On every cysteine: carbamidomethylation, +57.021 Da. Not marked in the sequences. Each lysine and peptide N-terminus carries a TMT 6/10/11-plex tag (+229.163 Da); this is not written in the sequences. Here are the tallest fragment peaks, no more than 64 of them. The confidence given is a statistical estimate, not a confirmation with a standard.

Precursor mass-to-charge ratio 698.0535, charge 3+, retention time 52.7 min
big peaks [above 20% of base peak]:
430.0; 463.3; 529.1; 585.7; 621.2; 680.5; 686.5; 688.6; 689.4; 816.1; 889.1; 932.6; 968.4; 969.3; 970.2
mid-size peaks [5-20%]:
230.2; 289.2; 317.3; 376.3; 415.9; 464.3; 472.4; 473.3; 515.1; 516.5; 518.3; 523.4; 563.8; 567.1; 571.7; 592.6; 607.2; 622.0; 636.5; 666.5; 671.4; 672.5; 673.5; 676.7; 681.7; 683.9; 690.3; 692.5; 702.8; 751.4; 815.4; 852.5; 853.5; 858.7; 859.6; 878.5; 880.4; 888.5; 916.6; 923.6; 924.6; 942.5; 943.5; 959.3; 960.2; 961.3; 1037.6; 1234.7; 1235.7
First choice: SPSKPTLAYPESNSR
Estimated probability: 99%
PTMs: only the fixed ones
Elemental formula: C86[13C]8H152N22[15N]2O29
Calculated mass: 2091.1366 Da
Precursor mass error: +1.0 ppm
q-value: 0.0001
Measured neutral mass: 2091.139 Da
Stretches of unproven order: P2-K4, P5-T6, P10-E11, N13-R15
Ion assignments: 376.3 [y_3 +NSR] | 463.3 [y_4 +S] | 689.4 [y_6 +PE] | 852.5 [y_7 +Y] | 923.6 [y_8 +A] | 1234.7 [y_11 +PTL] | 888.5 [y_14 2+ +PSK] | 317.3 [b_1 +S] | 858.7 [b_4 +PSK] | 430.0 [b_4 2+] | 529.1 [b_6 2+ +PT] | 585.7 [b_7 2+ +L] | 621.2 [b_8 2+ +A] | 702.8 [b_9 2+ +Y] | 815.4 [b_11 2+ +PE] | 671.4 [y_6-H2O] | 289.2 [a_1] | 464.3 [y_4 isotope] | 690.3 [y_6 isotope] | 853.5 [y_7 isotope]

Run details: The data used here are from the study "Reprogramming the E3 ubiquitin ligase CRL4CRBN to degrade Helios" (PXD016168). Sample species: Homo sapiens. Sample conditions: run type: fraction series; strain: Jurkat; material: cells; health: T-cell acute lymphoblastic leukemia cell line; time: 4 hours; tmt channels: vehicle (DMSO) x3, ALV1 1 µM, ALV2 1 µM; fraction: 14. Digestion enzyme: trypsin. Precursors were fragmented using CID; instrument: Orbitrap Fusion Lumos. MS2 resolution: low (0.5 m/z tolerance).